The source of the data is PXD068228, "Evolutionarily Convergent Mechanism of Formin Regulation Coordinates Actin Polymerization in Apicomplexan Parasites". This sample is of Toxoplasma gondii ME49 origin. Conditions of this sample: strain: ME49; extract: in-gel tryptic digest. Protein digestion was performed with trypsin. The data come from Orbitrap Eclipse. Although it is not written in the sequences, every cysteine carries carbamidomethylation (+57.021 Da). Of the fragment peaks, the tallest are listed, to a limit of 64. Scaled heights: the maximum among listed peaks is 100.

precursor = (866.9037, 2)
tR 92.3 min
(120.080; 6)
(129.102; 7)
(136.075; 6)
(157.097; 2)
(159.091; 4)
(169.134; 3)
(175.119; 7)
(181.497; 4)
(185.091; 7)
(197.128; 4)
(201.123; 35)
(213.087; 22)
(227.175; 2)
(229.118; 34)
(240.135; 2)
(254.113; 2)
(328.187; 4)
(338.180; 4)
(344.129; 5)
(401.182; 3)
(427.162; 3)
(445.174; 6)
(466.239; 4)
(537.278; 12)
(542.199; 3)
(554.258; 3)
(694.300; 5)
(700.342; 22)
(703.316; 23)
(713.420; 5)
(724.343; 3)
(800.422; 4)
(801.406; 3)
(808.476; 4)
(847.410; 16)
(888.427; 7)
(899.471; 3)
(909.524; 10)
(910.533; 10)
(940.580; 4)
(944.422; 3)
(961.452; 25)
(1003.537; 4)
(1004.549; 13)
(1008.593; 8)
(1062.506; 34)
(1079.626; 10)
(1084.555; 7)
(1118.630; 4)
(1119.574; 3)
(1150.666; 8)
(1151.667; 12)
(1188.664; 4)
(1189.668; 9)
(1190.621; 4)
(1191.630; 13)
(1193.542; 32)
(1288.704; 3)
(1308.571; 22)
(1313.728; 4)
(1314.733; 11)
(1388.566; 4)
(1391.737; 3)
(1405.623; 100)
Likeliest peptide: DLVPDMTNFYAQYR (99%)
Modified residues: none; Molecular formula: C78H113N19O24S; Calculated mass: 1731.7927 Da; Precursor mass error: +0.1 ppm; Intensity explained: 67%; Bonds covered: 12 of 13; Source protein: Succinate dehydrogenase [ubiquinone] iron-sulfur subunit, mitochondrial (TGME49_215280, A0A125YH79); Organism: Toxoplasma gondii; Observed mass: 1731.793 Da; Stretches of unproven order: D1-L2
Assigned peaks: 175.119 = y1 +R, 338.180 = y2 +Y, 466.239 = y3 +Q, 537.278 = y4 +A, 700.342 = y5 +Y, 847.410 = y6 +F, 961.452 = y7 +N, 1062.506 = y8 +T, 1193.542 = y9 +M, 1308.571 = y10 +D, 1405.623 = y11 +P, 703.316 = y11²⁺, 229.118 = b2 +DL, 328.187 = b3 +V, 944.422 = y7-NH3, 201.123 = a2, 169.134 = internal VP-CO, 185.091 = internal PD-CO, 197.128 = internal VP, 213.087 = internal PD, 344.129 = internal PDM, 445.174 = internal PDMT, 120.080 = immonium F, 136.075 = immonium Y